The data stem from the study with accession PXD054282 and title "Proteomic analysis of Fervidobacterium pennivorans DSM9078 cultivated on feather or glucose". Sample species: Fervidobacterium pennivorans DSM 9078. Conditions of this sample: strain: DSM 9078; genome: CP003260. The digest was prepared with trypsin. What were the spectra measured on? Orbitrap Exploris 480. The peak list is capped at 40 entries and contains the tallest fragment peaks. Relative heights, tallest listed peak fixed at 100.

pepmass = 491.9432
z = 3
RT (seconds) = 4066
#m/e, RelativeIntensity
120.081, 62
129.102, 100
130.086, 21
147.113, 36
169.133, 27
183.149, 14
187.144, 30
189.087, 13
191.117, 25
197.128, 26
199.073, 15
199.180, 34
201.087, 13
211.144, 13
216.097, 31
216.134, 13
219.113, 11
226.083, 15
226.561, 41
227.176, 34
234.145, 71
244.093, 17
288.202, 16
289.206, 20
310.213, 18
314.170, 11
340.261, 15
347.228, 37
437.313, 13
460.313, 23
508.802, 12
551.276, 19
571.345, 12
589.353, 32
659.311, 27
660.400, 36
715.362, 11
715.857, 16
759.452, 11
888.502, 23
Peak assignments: 129.102 (y1-18), 130.086 (y1-17), 147.113 (y1), 216.097 (a2), 216.134 (y2-18), 226.083 (b2-18), 234.145 (y2), 244.093 (b2), 314.170 (internal AEI), 347.228 (y3), 460.313 (y4), 508.802 (y9^2+), 571.345 (y5-18), 589.353 (y5), 715.362 (b6), 888.502 (y8)
Plausible peptides: {"NETLKEVAEIISK": "99%"}
Modified residues: none | Formula: C64H112N16O23 | Precursor mass error: -0.6 ppm | Intensity explained: 46% | Bonds covered: 9 of 12 | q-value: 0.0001 | Protein match: CRISPR-associated protein, Cmr4 family (Ferpe_1534, H9UDK9) | Residues: 162-174